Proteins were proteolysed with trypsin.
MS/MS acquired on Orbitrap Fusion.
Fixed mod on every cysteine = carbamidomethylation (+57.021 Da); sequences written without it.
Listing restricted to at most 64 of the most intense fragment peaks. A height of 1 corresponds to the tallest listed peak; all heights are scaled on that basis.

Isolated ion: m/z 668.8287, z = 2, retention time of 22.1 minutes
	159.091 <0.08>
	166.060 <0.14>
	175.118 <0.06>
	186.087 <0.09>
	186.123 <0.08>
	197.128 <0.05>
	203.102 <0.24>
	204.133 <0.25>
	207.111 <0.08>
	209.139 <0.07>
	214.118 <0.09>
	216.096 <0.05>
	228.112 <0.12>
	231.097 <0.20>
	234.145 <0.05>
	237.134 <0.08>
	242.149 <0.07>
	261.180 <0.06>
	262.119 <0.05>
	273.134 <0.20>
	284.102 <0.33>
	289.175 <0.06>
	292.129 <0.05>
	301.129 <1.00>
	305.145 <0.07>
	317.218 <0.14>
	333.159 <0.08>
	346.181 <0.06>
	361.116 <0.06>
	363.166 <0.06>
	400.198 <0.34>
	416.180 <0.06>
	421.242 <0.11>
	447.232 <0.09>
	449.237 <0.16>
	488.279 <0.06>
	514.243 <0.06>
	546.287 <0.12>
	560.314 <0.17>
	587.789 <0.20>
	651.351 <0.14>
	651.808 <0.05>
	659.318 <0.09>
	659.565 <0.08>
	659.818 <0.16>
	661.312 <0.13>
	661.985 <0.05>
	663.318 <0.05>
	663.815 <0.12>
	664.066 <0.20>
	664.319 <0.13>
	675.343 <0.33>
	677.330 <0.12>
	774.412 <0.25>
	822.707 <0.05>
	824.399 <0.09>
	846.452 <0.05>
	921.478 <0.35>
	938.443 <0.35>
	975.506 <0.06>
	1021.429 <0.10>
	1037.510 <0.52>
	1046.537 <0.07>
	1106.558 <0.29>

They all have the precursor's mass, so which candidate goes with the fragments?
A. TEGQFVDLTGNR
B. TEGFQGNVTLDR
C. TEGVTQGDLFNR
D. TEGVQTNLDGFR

Selected: A, TEGQFVDLTGNR. b and y ion matches: 10 for A, 4 for B, 3 for C and 3 for D.

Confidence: 0.99
Identified fragments: y1 175.12; a2 203.10; b2 231.10; y3 346.18; b4 416.18; y4 447.23; y5 560.31; precursor-H2O 2+ 659.82; y6 675.34; y7 774.41; y8 921.48; y10 1106.56